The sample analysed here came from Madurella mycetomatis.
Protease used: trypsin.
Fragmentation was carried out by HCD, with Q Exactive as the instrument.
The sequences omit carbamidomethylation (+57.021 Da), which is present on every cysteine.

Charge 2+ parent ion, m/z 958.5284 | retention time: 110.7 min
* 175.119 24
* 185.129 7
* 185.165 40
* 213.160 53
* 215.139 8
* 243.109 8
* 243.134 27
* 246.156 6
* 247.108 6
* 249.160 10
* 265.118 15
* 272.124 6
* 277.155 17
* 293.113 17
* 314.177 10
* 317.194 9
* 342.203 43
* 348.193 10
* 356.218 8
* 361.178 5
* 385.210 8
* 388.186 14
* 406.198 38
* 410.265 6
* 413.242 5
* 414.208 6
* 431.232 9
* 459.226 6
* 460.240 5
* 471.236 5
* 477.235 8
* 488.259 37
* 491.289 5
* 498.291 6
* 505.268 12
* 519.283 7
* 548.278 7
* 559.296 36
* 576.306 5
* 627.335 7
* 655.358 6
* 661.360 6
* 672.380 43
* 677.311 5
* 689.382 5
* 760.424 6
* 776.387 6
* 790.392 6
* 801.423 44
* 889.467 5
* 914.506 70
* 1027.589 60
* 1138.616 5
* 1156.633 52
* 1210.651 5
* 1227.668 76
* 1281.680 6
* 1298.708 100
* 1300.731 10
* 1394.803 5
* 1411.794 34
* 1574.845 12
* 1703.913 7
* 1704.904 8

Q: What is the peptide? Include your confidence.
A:
- VLEYLAAEILELAGNAAR | 99%

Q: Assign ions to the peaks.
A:
1298.708: y13
1227.668: y12
914.506: y9
1027.589: y10
213.160: b2
1156.633: y11
801.423: y8
672.380: y7
342.203: b3
185.165: a2
406.198: int. LEY
488.259: y5
559.296: y6
1411.794: y14
243.134: int. LE
175.119: y1
277.155: int. YL
293.113: int. EY
265.118: int. EY-CO
388.186: int. LEY-H2O
1574.845: y15
505.268: b4
348.193: int. YLA
249.160: int. YL-CO
431.232: y4
317.194: y3
215.139: int. LE-CO
1704.904: y16 isotope
477.235: int. EYLA
385.210: int. LAAE
243.109: int. AGN
356.218: int. EIL
519.283: int. LEYL
185.129: int. LA
1703.913: y16
272.124: int. AAE
760.424: b7
246.156: y2
414.208: y4-NH3
655.358: y7-NH3
1281.680: y13-NH3
889.467: b8
1210.651: y12-NH3
1138.616: y11-H2O
471.236: y5-NH3
689.382: b6

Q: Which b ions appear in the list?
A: b2, b3, b4, b6, b7 and b8.